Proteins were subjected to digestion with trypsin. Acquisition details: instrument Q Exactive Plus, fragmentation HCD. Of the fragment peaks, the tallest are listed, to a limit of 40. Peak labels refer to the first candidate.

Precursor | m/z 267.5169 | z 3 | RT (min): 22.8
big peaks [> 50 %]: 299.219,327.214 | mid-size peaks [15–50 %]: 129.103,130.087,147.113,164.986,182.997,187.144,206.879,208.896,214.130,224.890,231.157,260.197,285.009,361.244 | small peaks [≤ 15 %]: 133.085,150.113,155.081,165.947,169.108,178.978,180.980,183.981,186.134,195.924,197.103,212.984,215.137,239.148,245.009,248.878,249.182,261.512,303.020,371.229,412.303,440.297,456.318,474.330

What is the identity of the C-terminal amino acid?
The residue is lysine (K).

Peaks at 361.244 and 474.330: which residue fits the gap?
Here the gap is 113.086, a match for leucine or isoleucine (L/I) with its residue mass of 113.084.

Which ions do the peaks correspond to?
147.113 is y(1) +K, 260.197 is y(2) +L, 361.244 is y(3) +T, 474.330 is y(4) +L, 214.130 is b(2) +RG, 327.214 is b(3) +I, 440.297 is b(4) +L, 129.103 is y(1)-H2O, 130.087 is y(1)-NH3, 456.318 is y(4)-H2O, 197.103 is b(2)-NH3, 186.134 is a(2), 299.219 is a(3), 412.303 is a(4), 261.512 is parent-H2O^3, 187.144 is int(LT-CO), 215.137 is int(LT)

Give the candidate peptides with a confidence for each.
RGILTLK, confident

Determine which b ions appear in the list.
b2, b3 and b4.

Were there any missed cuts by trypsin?
Yes, 1: after R1.

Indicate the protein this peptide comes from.
Major actin (act1, P07830), residues 63 to 69; the same sequence is also encoded elsewhere (other genes: 6).

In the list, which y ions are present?
y1, y2, y3 and y4.